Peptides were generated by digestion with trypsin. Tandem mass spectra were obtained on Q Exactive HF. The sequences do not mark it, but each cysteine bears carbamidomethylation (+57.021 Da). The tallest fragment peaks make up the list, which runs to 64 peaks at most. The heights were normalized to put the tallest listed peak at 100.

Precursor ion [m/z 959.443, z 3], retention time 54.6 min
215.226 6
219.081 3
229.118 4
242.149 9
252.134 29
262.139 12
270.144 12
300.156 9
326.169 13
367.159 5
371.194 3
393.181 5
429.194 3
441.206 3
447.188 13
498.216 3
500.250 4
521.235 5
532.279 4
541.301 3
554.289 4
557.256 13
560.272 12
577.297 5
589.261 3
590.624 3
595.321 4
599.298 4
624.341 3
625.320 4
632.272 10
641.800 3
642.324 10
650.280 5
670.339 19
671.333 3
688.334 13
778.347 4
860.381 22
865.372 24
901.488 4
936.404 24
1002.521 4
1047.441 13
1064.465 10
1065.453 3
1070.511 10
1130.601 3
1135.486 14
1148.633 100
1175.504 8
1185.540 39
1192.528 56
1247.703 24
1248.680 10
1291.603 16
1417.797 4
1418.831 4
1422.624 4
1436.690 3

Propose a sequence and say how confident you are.
VEAM(+15.99)IQGDPLDPATMVGAQASQEQMDK
Estimated confidence: 0.99

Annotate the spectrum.
- 219.081: int AM(+15.99)
- 229.118: b2
- 242.149: int IQ
- 252.134: int PAT-H2O
- 262.139: y2
- 270.144: int PAT
- 300.156: b3
- 326.169: int DPL
- 393.181: y3
- 447.188: b4
- 500.250: int PATMV
- 521.235: y4
- 532.279: a5
- 560.272: b5
- 632.272: y5-H2O
- 650.280: y5
- 688.334: b6
- 778.347: y6
- 860.381: b8
- 865.372: y7
- 936.404: y8
- 1047.441: y9-NH3
- 1064.465: y9
- 1070.511: b10
- 1135.486: y10
- 1175.504: y11-NH3
- 1185.540: b11
- 1192.528: y11
- 1291.603: y12
- 1422.624: y13
- 1436.690: b14-H2O